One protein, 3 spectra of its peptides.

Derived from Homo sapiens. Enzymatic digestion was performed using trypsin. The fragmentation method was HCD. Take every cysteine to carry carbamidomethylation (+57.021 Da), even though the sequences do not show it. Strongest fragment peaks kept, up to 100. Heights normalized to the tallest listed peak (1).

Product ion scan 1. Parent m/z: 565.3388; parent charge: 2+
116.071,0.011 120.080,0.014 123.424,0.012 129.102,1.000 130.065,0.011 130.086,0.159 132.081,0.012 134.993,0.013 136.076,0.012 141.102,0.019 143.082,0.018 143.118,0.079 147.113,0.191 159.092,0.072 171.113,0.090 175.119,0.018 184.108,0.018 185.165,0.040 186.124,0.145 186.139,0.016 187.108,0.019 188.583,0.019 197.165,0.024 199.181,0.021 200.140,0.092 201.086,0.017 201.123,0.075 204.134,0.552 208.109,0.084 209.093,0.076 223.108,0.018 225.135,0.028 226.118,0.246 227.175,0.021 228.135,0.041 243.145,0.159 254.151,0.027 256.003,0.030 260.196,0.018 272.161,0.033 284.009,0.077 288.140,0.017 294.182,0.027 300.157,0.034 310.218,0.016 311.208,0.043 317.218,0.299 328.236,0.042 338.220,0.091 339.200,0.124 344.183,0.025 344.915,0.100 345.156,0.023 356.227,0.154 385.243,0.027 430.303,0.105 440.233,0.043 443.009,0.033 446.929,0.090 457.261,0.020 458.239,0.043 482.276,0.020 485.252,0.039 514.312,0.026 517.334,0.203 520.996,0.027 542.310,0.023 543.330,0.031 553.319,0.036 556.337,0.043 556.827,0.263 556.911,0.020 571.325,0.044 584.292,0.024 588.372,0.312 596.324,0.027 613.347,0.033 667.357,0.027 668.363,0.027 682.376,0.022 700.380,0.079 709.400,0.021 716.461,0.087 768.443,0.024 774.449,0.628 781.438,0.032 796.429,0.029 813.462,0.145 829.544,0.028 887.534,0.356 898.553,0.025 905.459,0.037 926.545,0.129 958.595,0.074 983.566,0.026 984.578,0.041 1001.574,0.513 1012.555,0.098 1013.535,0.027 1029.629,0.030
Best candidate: KNIWASLLGK
Confidence in the match: very strong
Fragment assignments: y_1-H2O 129.10 | y_1-NH3 130.09 | int. LG-CO 143.12 | y_1 147.11 | Imm-W 159.09 | int. LG 171.11 | y_2-H2O 186.12 | y_2-NH3 187.11 | int. LL-CO 199.18 | int. NI-CO 200.14 | int. SL 201.12 | y_2 204.13 | b_2-H2O 225.14 | b_2-NH3 226.12 | int. LL 227.18 | int. NI 228.14 | b_2 243.15 | int. ASL-H2O 254.15 | int. ASL 272.16 | y_3 317.22 | a_3 328.24 | b_3-H2O 338.22 | b_3-NH3 339.20 | int. WAS 345.16 | b_3 356.23 | int. ASLL 385.24 | y_4 430.30 | int. IWAS 458.24 | int. NIWA 485.25 | a_4 514.31 | y_5 517.33 | b_4 542.31 | parent-H2O++ 556.34 | parent-NH3++ 556.83 | y_6 588.37 | b_5-NH3 596.32 | b_5 613.35 | b_6 700.38 | y_7 774.45 | b_7-NH3 796.43 | b_7 813.46 | y_8 887.53 | a_8 898.55 | b_8 926.55 | b_9 983.57 | y_9 1001.57

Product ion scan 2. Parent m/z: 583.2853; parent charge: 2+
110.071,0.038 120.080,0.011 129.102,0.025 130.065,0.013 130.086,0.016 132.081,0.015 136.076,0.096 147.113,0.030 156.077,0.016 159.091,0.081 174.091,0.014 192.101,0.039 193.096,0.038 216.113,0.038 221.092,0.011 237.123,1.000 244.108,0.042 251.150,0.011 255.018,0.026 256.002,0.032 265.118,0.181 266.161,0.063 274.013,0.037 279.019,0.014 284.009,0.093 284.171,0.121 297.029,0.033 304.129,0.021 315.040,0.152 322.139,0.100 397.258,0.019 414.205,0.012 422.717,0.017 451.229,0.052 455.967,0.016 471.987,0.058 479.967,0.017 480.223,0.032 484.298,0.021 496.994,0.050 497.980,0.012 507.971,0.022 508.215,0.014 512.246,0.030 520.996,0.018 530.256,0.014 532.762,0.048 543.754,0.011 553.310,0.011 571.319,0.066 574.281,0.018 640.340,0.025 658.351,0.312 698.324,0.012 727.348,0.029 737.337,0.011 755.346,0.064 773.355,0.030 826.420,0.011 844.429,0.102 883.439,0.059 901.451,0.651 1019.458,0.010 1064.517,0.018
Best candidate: TYGWSSSLHK
Confidence in the match: very strong
Fragment assignments: Imm-H 110.07 | y_1-H2O 129.10 | y_1-NH3 130.09 | Imm-Y 136.08 | y_1 147.11 | Imm-W 159.09 | int. YG-CO 193.10 | int. GW-CO 216.11 | int. YG 221.09 | a_2 237.12 | int. GW 244.11 | int. LH 251.15 | b_2 265.12 | y_2-H2O 266.16 | y_2 284.17 | b_3-H2O 304.13 | b_3 322.14 | y_3 397.26 | y_7-NH3++ 414.21 | y_7++ 422.72 | y_8++ 451.23 | a_4 480.22 | b_4 508.22 | y_9++ 532.76 | y_5-H2O 553.31 | y_5 571.32 | parent-H2O++ 574.28 | y_6-H2O 640.34 | y_6 658.35 | y_7-H2O 826.42 | y_7 844.43 | y_8-H2O 883.44 | y_8 901.45 | b_9 1019.46 | y_9 1064.52

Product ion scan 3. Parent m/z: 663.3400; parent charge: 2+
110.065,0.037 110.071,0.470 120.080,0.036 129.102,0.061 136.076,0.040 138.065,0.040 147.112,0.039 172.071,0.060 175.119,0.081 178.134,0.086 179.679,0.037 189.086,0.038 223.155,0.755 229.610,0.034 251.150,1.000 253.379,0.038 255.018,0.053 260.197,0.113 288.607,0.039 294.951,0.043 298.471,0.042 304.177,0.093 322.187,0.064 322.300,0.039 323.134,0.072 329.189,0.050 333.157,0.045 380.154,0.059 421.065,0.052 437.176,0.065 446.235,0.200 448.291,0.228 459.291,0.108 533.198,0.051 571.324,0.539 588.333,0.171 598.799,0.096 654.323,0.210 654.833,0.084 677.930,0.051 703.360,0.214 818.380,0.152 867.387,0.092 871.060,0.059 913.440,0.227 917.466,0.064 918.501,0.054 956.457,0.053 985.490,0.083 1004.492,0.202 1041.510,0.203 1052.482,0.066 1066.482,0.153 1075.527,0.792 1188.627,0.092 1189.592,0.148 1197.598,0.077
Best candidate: HLASVDN[Deamidated]EAQLK
Confidence in the match: very strong
Fragment assignments: Imm-H 110.07 | y_1-H2O 129.10 | y_1 147.11 | a_2 223.16 | b_2 251.15 | y_2 260.20 | b_3-H2O 304.18 | b_3 322.19 | y_4 459.29 | y_5 588.33 | parent-H2O++ 654.32 | parent-NH3++ 654.83 | y_6 703.36 | y_7 818.38 | b_8 867.39 | y_8 917.47 | y_9 1004.49 | b_10 1066.48 | y_10 1075.53 | y_11 1188.63

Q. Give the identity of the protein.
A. Zinc finger protein 556 (ZNF556, Q9HAH1).

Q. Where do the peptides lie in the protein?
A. HLASVDNEAQLK (39-50), KNIWASLLGK (77-86), TYGWSSSLHK (378-387).

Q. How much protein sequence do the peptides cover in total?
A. 32 out of 456 residues (7%).